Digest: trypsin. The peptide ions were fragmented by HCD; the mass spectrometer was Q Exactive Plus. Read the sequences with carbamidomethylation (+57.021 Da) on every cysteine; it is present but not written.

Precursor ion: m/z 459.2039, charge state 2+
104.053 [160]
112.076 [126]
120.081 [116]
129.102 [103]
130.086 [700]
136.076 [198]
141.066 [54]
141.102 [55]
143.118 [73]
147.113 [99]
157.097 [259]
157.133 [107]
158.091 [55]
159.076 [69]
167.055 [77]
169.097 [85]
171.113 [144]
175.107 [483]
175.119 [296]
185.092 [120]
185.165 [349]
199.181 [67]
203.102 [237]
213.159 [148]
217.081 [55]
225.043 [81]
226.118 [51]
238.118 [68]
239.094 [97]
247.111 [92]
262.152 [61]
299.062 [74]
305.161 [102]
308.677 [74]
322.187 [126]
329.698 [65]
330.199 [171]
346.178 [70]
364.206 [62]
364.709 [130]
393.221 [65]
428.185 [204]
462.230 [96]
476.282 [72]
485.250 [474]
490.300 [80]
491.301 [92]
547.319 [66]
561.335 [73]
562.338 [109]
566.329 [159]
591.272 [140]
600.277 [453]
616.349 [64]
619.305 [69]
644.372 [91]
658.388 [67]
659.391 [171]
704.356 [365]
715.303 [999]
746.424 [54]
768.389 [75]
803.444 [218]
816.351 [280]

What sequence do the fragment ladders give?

A neutral mass of 916.393 Da follows from the precursor at m/z 459.2039 with charge 2+.

y-ion ladder, read starting at the C-terminus, from H2O plus a proton (19.018):
y1 175.119: +156.101 = R
y2 322.187: +147.068 = F
y3 485.250: +163.063 = Y
y4 600.277: +115.027 = D
y5 715.303: +115.026 = D
y6 816.351: +101.048 = T
From the final y ion to the whole peptide (MH+): 101.05 = T

Peptide matched to the spectrum: TTDDYFR, computed mass 916.393 Da.

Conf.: confident, 99%
Peak identities:
120.081: imm. F
136.076: imm. Y
158.091: y1-NH3
175.107: a2
175.119: y1
185.092: b2-H2O
203.102: b2
305.161: y2-NH3
322.187: y2
485.250: y3
600.277: y4
715.303: y5
816.351: y6